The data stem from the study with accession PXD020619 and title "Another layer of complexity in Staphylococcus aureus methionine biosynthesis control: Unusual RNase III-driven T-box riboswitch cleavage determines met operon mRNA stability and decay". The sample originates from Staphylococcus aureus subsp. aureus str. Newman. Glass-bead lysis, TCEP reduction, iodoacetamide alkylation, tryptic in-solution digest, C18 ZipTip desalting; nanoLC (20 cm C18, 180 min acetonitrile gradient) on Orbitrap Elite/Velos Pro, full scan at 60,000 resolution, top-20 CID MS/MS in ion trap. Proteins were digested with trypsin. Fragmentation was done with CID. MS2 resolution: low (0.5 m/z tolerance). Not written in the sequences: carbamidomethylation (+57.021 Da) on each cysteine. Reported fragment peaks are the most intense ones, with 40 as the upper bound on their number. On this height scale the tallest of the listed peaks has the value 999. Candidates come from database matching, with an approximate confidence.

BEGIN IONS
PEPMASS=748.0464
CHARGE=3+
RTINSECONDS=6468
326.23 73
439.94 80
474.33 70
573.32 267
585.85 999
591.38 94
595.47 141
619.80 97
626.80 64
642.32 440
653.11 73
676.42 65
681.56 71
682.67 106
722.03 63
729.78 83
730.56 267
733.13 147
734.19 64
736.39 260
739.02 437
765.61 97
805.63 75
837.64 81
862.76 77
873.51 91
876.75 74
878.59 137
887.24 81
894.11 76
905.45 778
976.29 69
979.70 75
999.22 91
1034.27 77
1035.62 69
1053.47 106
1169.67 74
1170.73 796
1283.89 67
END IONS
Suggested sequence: LGYDTGESETPITPVIIGDEK(+8.01)
Assignment confidence: 0.80
Not ruled out: something unlisted (prob. 0.20)
Precursor neutral mass: 2241.117 Da
Peak labels: b(7) (736.39), y(11)++ (595.47), y(8) (878.59), b(10) (1053.47), y(6) or b(13)++ (682.67), b(16)++ (837.64), y(8)++ (439.94), b(17)++ (894.11), y(9) (979.70)